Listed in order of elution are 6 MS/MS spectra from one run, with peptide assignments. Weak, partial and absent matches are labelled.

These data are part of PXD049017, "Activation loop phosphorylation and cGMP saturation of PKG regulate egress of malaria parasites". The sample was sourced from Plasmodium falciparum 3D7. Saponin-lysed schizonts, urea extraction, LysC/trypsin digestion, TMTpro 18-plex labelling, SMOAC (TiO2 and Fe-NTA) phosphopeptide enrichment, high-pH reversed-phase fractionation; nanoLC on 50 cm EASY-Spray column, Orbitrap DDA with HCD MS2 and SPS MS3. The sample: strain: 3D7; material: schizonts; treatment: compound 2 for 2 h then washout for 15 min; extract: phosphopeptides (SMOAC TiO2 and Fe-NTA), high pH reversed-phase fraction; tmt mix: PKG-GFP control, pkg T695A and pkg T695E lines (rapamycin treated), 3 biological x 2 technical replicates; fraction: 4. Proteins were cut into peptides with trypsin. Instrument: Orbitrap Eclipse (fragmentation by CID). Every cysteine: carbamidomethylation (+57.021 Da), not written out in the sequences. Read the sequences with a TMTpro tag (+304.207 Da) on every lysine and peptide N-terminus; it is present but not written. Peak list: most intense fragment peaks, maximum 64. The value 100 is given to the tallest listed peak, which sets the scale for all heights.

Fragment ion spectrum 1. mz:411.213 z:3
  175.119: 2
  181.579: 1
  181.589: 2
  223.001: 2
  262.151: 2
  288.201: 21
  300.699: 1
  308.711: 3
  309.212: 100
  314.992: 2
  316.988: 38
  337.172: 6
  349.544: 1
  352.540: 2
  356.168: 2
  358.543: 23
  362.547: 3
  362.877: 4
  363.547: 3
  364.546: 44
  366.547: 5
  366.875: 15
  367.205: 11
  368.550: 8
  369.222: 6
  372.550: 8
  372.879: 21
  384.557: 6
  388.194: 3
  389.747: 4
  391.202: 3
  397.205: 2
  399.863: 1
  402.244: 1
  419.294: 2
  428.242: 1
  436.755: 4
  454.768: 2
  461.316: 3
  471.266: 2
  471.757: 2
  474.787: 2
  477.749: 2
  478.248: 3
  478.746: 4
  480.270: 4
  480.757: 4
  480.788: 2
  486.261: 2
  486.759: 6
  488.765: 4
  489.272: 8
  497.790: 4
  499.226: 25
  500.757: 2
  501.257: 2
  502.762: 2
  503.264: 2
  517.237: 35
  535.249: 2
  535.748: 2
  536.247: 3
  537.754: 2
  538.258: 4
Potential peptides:
1. RREGS[Phospho]SR (fairly high, 95%)
Observed mass: 1230.617 Da
What each peak is:
  175.119: 2 <y1>
  181.579: 1 <?>
  181.589: 2 <?>
  223.001: 2 <?>
  262.151: 2 <y2>
  288.201: 21 <?>
  300.699: 1 <b2-17^2>
  308.711: 3 <?>
  309.212: 100 <b2^2>
  314.992: 2 <?>
  316.988: 38 <?>
  337.172: 6 <y6-98^2>
  349.544: 1 <?>
  352.540: 2 <?>
  356.168: 2 <?>
  358.543: 23 <?>
  362.547: 3 <?>
  362.877: 4 <?>
  363.547: 3 <?>
  364.546: 44 <?>
  366.547: 5 <?>
  366.875: 15 <?>
  367.205: 11 <?>
  368.550: 8 <?>
  369.222: 6 <?>
  372.550: 8 <?>
  372.879: 21 <?>
  384.557: 6 <?>
  388.194: 3 <y4-98>
  389.747: 4 <?>
  391.202: 3 <?>
  397.205: 2 <?>
  399.863: 1 <?>
  402.244: 1 <b4^2>
  419.294: 2 <?>
  428.242: 1 <?>
  436.755: 4 <b5-98^2>
  454.768: 2 <?>
  461.316: 3 <b1>
  471.266: 2 <?>
  471.757: 2 <?>
  474.787: 2 <?>
  477.749: 2 <?>
  478.248: 3 <?>
  478.746: 4 <?>
  480.270: 4 <b6-98^2>
  480.757: 4 <?>
  480.788: 2 <?>
  486.261: 2 <?>
  486.759: 6 <?>
  488.765: 4 <?>
  489.272: 8 <?>
  497.790: 4 <?>
  499.226: 25 <?>
  500.757: 2 <?>
  501.257: 2 <?>
  502.762: 2 <?>
  503.264: 2 <?>
  517.237: 35 <y5-98>
  535.249: 2 <?>
  535.748: 2 <?>
  536.247: 3 <?>
  537.754: 2 <?>
  538.258: 4 <?>

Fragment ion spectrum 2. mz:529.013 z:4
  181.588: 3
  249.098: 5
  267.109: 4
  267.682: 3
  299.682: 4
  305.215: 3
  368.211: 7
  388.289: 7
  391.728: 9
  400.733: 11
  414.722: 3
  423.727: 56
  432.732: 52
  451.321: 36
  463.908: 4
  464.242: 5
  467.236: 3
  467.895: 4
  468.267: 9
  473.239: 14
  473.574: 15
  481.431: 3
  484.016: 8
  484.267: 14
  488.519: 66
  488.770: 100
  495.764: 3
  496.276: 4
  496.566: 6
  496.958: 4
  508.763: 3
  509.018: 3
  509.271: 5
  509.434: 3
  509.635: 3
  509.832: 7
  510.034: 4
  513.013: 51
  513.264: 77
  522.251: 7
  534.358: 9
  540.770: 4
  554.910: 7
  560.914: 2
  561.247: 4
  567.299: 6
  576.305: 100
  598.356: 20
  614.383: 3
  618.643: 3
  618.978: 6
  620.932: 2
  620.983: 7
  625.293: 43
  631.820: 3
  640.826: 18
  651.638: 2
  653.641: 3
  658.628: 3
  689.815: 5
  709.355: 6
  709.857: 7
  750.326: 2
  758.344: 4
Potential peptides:
1. REYIS[Phospho]TDEHM[Oxidation]K (high, 98%)
Observed mass: 2112.023 Da
What each peak is:
  181.588: 3 <?>
  249.098: 5 <int EH-18>
  267.109: 4 <int EH>
  267.682: 3 <y2-64^2>
  299.682: 4 <y2^2>
  305.215: 3 <whole tag>
  368.211: 7 <y3^2>
  388.289: 7 <?>
  391.728: 9 <?>
  400.733: 11 <y4-64^2>
  414.722: 3 <?>
  423.727: 56 <y4-18^2>
  432.732: 52 <y4^2>
  451.321: 36 <y1>
  463.908: 4 <?>
  464.242: 5 <?>
  467.236: 3 <?>
  467.895: 4 <?>
  468.267: 9 <b5-98^2>
  473.239: 14 <?>
  473.574: 15 <?>
  481.431: 3 <?>
  484.016: 8 <?>
  484.267: 14 <?>
  488.519: 66 <?>
  488.770: 100 <?>
  495.764: 3 <?>
  496.276: 4 <?>
  496.566: 6 <?>
  496.958: 4 <?>
  508.763: 3 <?>
  509.018: 3 <?>
  509.271: 5 <?>
  509.434: 3 <?>
  509.635: 3 <?>
  509.832: 7 <?>
  510.034: 4 <?>
  513.013: 51 <precursor-64^4>
  513.264: 77 <precursor-64^4+i>
  522.251: 7 <?>
  534.358: 9 <y2-64>
  540.770: 4 <y6^2>
  554.910: 7 <b10^3>
  560.914: 2 <?>
  561.247: 4 <?>
  567.299: 6 <?>
  576.305: 100 <b7-98^2>
  598.356: 20 <y2>
  614.383: 3 <?>
  618.643: 3 <?>
  618.978: 6 <?>
  620.932: 2 <?>
  620.983: 7 <?>
  625.293: 43 <b7^2>
  631.820: 3 <y8-98^2>
  640.826: 18 <b8-98^2>
  651.638: 2 <?>
  653.641: 3 <?>
  658.628: 3 <?>
  689.815: 5 <b8^2>
  709.355: 6 <b9-98^2>
  709.857: 7 <b9-98^2+i>
  750.326: 2 <?>
  758.344: 4 <b9^2>

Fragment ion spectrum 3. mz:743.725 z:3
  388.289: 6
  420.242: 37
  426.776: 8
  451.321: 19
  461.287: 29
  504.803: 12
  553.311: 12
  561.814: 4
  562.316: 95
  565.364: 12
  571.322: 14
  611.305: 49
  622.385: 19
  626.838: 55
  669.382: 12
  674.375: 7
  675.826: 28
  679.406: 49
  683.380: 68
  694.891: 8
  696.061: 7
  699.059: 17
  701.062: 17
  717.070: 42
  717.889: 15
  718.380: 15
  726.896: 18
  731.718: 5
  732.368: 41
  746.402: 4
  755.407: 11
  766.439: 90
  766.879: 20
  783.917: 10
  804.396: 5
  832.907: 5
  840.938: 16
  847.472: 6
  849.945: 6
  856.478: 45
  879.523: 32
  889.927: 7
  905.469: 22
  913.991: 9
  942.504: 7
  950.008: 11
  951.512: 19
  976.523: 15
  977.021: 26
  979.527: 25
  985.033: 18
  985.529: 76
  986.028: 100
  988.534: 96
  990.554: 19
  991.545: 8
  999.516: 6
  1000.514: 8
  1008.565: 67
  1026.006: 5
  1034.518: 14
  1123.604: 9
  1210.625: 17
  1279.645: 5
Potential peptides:
1. DKS[Phospho]SDEISGGNK (high, 98%)
Observed mass: 2228.153 Da
What each peak is:
  388.289: 6 <?>
  420.242: 37 <b1>
  426.776: 8 <b2^2>
  451.321: 19 <y1>
  461.287: 29 <b3-98^2>
  504.803: 12 <b4-98^2>
  553.311: 12 <?>
  561.814: 4 <?>
  562.316: 95 <b5-98^2>
  565.364: 12 <y2>
  571.322: 14 <?>
  611.305: 49 <b5^2>
  622.385: 19 <y3>
  626.838: 55 <b6-98^2>
  669.382: 12 <?>
  674.375: 7 <?>
  675.826: 28 <b6^2>
  679.406: 49 <y4>
  683.380: 68 <b7-98^2>
  694.891: 8 <?>
  696.061: 7 <?>
  699.059: 17 <?>
  701.062: 17 <?>
  717.070: 42 <?>
  717.889: 15 <?>
  718.380: 15 <?>
  726.896: 18 <b8-98^2>
  731.718: 5 <?>
  732.368: 41 <b7^2>
  746.402: 4 <?>
  755.407: 11 <b9-98^2>
  766.439: 90 <y5>
  766.879: 20 <b8-18^2>
  783.917: 10 <b10-98^2>
  804.396: 5 <b9^2>
  832.907: 5 <b10^2>
  840.938: 16 <b11-98^2>
  847.472: 6 <?>
  849.945: 6 <?>
  856.478: 45 <y11-98^2>
  879.523: 32 <y6>
  889.927: 7 <b11^2>
  905.469: 22 <y11^2>
  913.991: 9 <?>
  942.504: 7 <?>
  950.008: 11 <?>
  951.512: 19 <?>
  976.523: 15 <?>
  977.021: 26 <?>
  979.527: 25 <?>
  985.033: 18 <?>
  985.529: 76 <?>
  986.028: 100 <?>
  988.534: 96 <?>
  990.554: 19 <y7-18>
  991.545: 8 <a3>
  999.516: 6 <?>
  1000.514: 8 <?>
  1008.565: 67 <y7>
  1026.006: 5 <?>
  1034.518: 14 <?>
  1123.604: 9 <?>
  1210.625: 17 <y9>
  1279.645: 5 <y10-98>

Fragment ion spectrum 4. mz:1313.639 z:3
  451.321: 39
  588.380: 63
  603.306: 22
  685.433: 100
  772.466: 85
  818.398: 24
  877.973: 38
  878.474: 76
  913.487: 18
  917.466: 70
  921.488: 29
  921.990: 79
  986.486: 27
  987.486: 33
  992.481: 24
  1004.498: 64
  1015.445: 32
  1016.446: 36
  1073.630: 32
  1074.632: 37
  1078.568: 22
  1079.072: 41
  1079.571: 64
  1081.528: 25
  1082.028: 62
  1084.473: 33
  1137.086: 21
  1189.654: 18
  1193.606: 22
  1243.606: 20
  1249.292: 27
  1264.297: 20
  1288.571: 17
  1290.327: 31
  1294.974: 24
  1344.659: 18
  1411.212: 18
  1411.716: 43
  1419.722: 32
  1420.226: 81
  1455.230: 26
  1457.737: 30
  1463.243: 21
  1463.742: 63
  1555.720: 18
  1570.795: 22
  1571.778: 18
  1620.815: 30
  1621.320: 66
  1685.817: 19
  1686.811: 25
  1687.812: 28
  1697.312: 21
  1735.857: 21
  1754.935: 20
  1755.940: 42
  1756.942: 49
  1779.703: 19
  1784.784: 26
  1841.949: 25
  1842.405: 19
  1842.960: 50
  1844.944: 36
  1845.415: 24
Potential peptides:
1. S[Phospho]NDTNVSPNQINDTNVSPNQINDTTVSPHK (fairly high, 85%)
2. something unlisted (very low, 15%)
Observed mass: 3937.895 Da
What each peak is:
  451.321: 39 <y1>
  588.380: 63 <y2>
  603.306: 22 <b3-98>
  685.433: 100 <y3>
  772.466: 85 <y4>
  818.398: 24 <b5-98>
  877.973: 38 <y13^2>
  878.474: 76 <y13^2+i>
  913.487: 18 <?>
  917.466: 70 <b6-98>
  921.488: 29 <y14^2>
  921.990: 79 <?>
  986.486: 27 <?>
  987.486: 33 <?>
  992.481: 24 <?>
  1004.498: 64 <b7-98>
  1015.445: 32 <b6>
  1016.446: 36 <b6+i>
  1073.630: 32 <y7>
  1074.632: 37 <y7+i>
  1078.568: 22 <y17^2>
  1079.072: 41 <y17^2+i>
  1079.571: 64 <y17^2+2i>
  1081.528: 25 <?>
  1082.028: 62 <?>
  1084.473: 33 <b7-18>
  1137.086: 21 <?>
  1189.654: 18 <?>
  1193.606: 22 <?>
  1243.606: 20 <?>
  1249.292: 27 <?>
  1264.297: 20 <?>
  1288.571: 17 <?>
  1290.327: 31 <?>
  1294.974: 24 <?>
  1344.659: 18 <?>
  1411.212: 18 <?>
  1411.716: 43 <?>
  1419.722: 32 <?>
  1420.226: 81 <?>
  1455.230: 26 <?>
  1457.737: 30 <?>
  1463.243: 21 <?>
  1463.742: 63 <?>
  1555.720: 18 <?>
  1570.795: 22 <?>
  1571.778: 18 <?>
  1620.815: 30 <?>
  1621.320: 66 <?>
  1685.817: 19 <b13-98>
  1686.811: 25 <b13-98+i>
  1687.812: 28 <b13-98+2i>
  1697.312: 21 <?>
  1735.857: 21 <?>
  1754.935: 20 <y13>
  1755.940: 42 <y13+i>
  1756.942: 49 <y13+2i>
  1779.703: 19 <?>
  1784.784: 26 <?>
  1841.949: 25 <?>
  1842.405: 19 <?>
  1842.960: 50 <?>
  1844.944: 36 <?>
  1845.415: 24 <?>

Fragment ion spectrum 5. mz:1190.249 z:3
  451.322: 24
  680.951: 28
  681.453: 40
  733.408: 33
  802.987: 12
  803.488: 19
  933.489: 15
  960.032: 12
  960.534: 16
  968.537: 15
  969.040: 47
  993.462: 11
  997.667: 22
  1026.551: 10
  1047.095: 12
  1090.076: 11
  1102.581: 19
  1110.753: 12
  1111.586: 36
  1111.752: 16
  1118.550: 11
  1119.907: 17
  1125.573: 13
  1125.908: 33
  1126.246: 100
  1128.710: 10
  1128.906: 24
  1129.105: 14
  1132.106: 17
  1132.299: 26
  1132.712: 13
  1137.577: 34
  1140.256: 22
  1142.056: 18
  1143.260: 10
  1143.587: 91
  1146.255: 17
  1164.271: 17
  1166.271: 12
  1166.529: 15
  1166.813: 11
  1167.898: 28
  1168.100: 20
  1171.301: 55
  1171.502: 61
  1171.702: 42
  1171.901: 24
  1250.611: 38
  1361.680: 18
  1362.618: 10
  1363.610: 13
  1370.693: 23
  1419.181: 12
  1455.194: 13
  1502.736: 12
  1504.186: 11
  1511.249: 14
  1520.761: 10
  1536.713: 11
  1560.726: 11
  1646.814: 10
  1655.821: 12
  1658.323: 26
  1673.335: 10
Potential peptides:
1. ELADAETTDTS[Phospho]DSEDEDHIINKK (medium, 65%)
2. ELADAETTDT[Phospho]SDSEDEDHIINKK (very low, 15%)
3. something unlisted (very low, 20%)
Observed mass: 3567.725 Da
What each peak is for the leading candidate:
  451.322: 24 <y1>
  680.951: 28 <y6^2>
  681.453: 40 <y6^2+i>
  733.408: 33 <b4>
  802.987: 12 <y8^2>
  803.488: 19 <y8^2+i>
  933.489: 15 <b6>
  960.032: 12 <y11-17^2>
  960.534: 16 <y11-17^2+i>
  968.537: 15 <y11^2>
  969.040: 47 <?>
  993.462: 11 <?>
  997.667: 22 <y3>
  1026.551: 10 <?>
  1047.095: 12 <?>
  1090.076: 11 <?>
  1102.581: 19 <?>
  1110.753: 12 <y4>
  1111.586: 36 <?>
  1111.752: 16 <y4+i>
  1118.550: 11 <?>
  1119.907: 17 <?>
  1125.573: 13 <?>
  1125.908: 33 <?>
  1126.246: 100 <?>
  1128.710: 10 <?>
  1128.906: 24 <?>
  1129.105: 14 <?>
  1132.106: 17 <?>
  1132.299: 26 <?>
  1132.712: 13 <?>
  1137.577: 34 <?>
  1140.256: 22 <?>
  1142.056: 18 <?>
  1143.260: 10 <?>
  1143.587: 91 <?>
  1146.255: 17 <?>
  1164.271: 17 <?>
  1166.271: 12 <?>
  1166.529: 15 <?>
  1166.813: 11 <?>
  1167.898: 28 <?>
  1168.100: 20 <?>
  1171.301: 55 <?>
  1171.502: 61 <?>
  1171.702: 42 <?>
  1171.901: 24 <?>
  1250.611: 38 <b9>
  1361.680: 18 <?>
  1362.618: 10 <?>
  1363.610: 13 <?>
  1370.693: 23 <?>
  1419.181: 12 <?>
  1455.194: 13 <?>
  1502.736: 12 <?>
  1504.186: 11 <?>
  1511.249: 14 <?>
  1520.761: 10 <?>
  1536.713: 11 <?>
  1560.726: 11 <?>
  1646.814: 10 <?>
  1655.821: 12 <?>
  1658.323: 26 <?>
  1673.335: 10 <?>

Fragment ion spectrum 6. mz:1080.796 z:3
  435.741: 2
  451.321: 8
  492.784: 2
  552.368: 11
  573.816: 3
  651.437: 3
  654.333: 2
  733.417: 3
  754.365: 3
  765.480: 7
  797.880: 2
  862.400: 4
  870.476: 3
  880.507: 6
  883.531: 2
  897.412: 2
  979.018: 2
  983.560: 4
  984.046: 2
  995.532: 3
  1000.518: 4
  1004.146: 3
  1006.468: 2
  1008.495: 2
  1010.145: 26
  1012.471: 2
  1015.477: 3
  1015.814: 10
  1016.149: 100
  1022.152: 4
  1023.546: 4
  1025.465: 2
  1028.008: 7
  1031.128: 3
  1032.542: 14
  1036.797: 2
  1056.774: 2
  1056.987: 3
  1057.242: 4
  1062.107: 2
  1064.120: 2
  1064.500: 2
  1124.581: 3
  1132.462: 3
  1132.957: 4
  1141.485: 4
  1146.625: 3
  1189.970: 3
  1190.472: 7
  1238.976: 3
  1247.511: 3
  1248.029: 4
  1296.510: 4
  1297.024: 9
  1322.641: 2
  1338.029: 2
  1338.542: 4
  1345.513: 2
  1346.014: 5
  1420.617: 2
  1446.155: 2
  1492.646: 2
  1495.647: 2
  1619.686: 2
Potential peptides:
1. SLNNHIYCS[Phospho]MSES[Phospho]EEDDNVTK (low, 55%)
2. SLNNHIYCSMS[Phospho]ES[Phospho]EEDDNVTK (low, 40%)
3. SLNNHIYCS[Phospho]MS[Phospho]ESEEDDNVTK (very low, 5%)
Observed mass: 3239.366 Da
What each peak is for the leading candidate:
  435.741: 2 <b5^2>
  451.321: 8 <y1>
  492.784: 2 <?>
  552.368: 11 <y2>
  573.816: 3 <b7^2>
  651.437: 3 <y3>
  654.333: 2 <?>
  733.417: 3 <b4>
  754.365: 3 <?>
  765.480: 7 <y4>
  797.880: 2 <?>
  862.400: 4 <?>
  870.476: 3 <b5>
  880.507: 6 <y5>
  883.531: 2 <?>
  897.412: 2 <?>
  979.018: 2 <?>
  983.560: 4 <b6>
  984.046: 2 <?>
  995.532: 3 <y6>
  1000.518: 4 <?>
  1004.146: 3 <?>
  1006.468: 2 <?>
  1008.495: 2 <?>
  1010.145: 26 <?>
  1012.471: 2 <?>
  1015.477: 3 <?>
  1015.814: 10 <?>
  1016.149: 100 <?>
  1022.152: 4 <?>
  1023.546: 4 <?>
  1025.465: 2 <?>
  1028.008: 7 <?>
  1031.128: 3 <?>
  1032.542: 14 <?>
  1036.797: 2 <?>
  1056.774: 2 <?>
  1056.987: 3 <?>
  1057.242: 4 <?>
  1062.107: 2 <?>
  1064.120: 2 <?>
  1064.500: 2 <?>
  1124.581: 3 <y7>
  1132.462: 3 <?>
  1132.957: 4 <?>
  1141.485: 4 <?>
  1146.625: 3 <b7>
  1189.970: 3 <?>
  1190.472: 7 <?>
  1238.976: 3 <?>
  1247.511: 3 <?>
  1248.029: 4 <?>
  1296.510: 4 <?>
  1297.024: 9 <?>
  1322.641: 2 <y9-98>
  1338.029: 2 <?>
  1338.542: 4 <?>
  1345.513: 2 <?>
  1346.014: 5 <?>
  1420.617: 2 <y9>
  1446.155: 2 <?>
  1492.646: 2 <?>
  1495.647: 2 <?>
  1619.686: 2 <?>